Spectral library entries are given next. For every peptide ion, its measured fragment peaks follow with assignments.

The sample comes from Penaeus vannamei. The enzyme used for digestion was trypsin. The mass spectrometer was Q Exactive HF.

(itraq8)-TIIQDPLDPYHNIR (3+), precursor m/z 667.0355
[
* (101.071,11) immonium Q
* (102.055,10)
* (104.053,7)
* (110.071,54) immonium H
* (136.076,31) immonium Y
* (139.086,10)
* (141.093,23)
* (143.101,18)
* (143.110,13)
* (145.099,30)
* (145.110,10)
* (147.110,23)
* (149.116,11)
* (156.077,7)
* (157.097,10)
* (158.081,12)
* (159.104,11)
* (160.088,14)
* (161.111,8)
* (163.098,7)
* (163.111,19)
* (169.134,7)
* (171.075,7)
* (175.119,31) y1
* (183.149,34)
* (185.092,9)
* (188.109,6)
* (201.124,6)
* (201.182,66)
* (203.183,25)
* (205.190,12)
* (211.144,19)
* (217.137,7)
* (219.192,52)
* (221.194,27)
* (223.201,11)
* (233.130,9)
* (244.093,13)
* (253.079,33)
* (255.086,17)
* (270.157,6) y4++
* (288.204,6) y2
* (305.208,36)
* (323.216,14)
* (326.170,26) internal-DPL
* (343.147,10)
* (357.177,10) internal-IQD
* (362.232,7)
* (380.077,10)
* (388.240,20)
* (400.212,21) y6++
* (402.244,11) y3
* (406.253,32) b1
* (418.291,49)
* (436.252,16)
* (438.264,9)
* (440.278,8)
* (451.314,49)
* (452.324,7)
* (457.729,8) y7++
* (491.347,6) a2
* (501.325,13) b2-H2O
* (508.743,7)
* (517.749,8)
* (519.338,53) b2
* (539.306,23) y4
* (551.275,19)
* (554.373,7)
* (562.804,8) y9++
* (564.403,7)
* (567.313,7)
* (579.257,6)
* (602.383,7)
* (608.333,72)
* (632.422,30) b3
* (657.882,7)
* (665.403,7)
* (682.327,11)
* (702.367,12) y5
* (704.366,12)
* (760.481,11) b4
* (780.427,8)
* (781.522,10)
* (799.420,100) y6
* (801.437,9)
* (810.394,12)
* (851.435,12)
* (875.507,38) b5
* (896.528,8)
* (911.452,18)
* (912.469,9)
* (914.446,16) y7
* (915.469,8)
* (997.489,8)
* (1027.567,25)
* (1051.563,9)
* (1113.608,6)
* (1124.588,14) y9
* (1125.577,9)
* (1189.685,9)
]
Reliability: 0.99

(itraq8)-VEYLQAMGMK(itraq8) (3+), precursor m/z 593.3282
[
* (101.071,26) immonium Q
* (104.053,31) immonium M
* (110.071,6)
* (127.087,8)
* (130.065,5)
* (131.118,4)
* (136.076,45) immonium Y
* (139.086,10)
* (141.093,20)
* (143.101,7)
* (145.100,7)
* (147.110,21)
* (149.117,12)
* (157.097,6)
* (158.080,6)
* (159.091,5)
* (159.103,8)
* (160.087,8)
* (161.074,5)
* (163.097,5)
* (163.110,5)
* (173.128,11)
* (175.090,4)
* (175.119,12)
* (183.149,4)
* (200.102,5)
* (201.123,14)
* (201.182,13)
* (203.085,4)
* (203.183,35)
* (205.191,12)
* (211.144,4)
* (213.087,12)
* (219.194,16)
* (221.194,33)
* (223.200,13)
* (226.118,31)
* (229.117,4)
* (242.149,33)
* (244.129,9)
* (249.160,4)
* (253.079,28)
* (258.125,4)
* (260.106,5)
* (261.155,11)
* (285.008,8)
* (299.061,5)
* (303.198,31)
* (305.207,23) intact tag
* (315.145,29)
* (316.127,23)
* (329.182,13)
* (332.160,6)
* (333.155,25)
* (348.693,19)
* (355.070,25)
* (360.154,6)
* (362.228,9)
* (372.188,5)
* (404.274,27) b1
* (405.235,17)
* (418.293,4)
* (420.238,4)
* (451.242,4)
* (451.312,66) y1
* (469.261,4)
* (475.309,6)
* (497.294,6)
* (504.780,16)
* (508.339,15)
* (525.292,8)
* (532.311,5)
* (533.317,59) b2
* (582.352,18) y2
* (588.399,8)
* (605.390,46)
* (616.395,24)
* (638.369,7)
* (639.373,63) y3
* (649.352,4)
* (662.362,14)
* (667.365,7)
* (668.387,12) a3
* (695.380,6)
* (696.381,100) b3
* (704.458,4)
* (770.415,22) y4
* (781.475,5)
* (809.465,42) b4
* (828.473,29)
* (841.448,13) y5
* (882.446,28)
* (901.405,8)
* (937.525,24) b5
* (966.457,6)
* (975.541,17)
* (1008.555,19) b6
* (1040.536,11)
* (1041.552,6)
* (1074.608,6)
]
Reliability: 0.99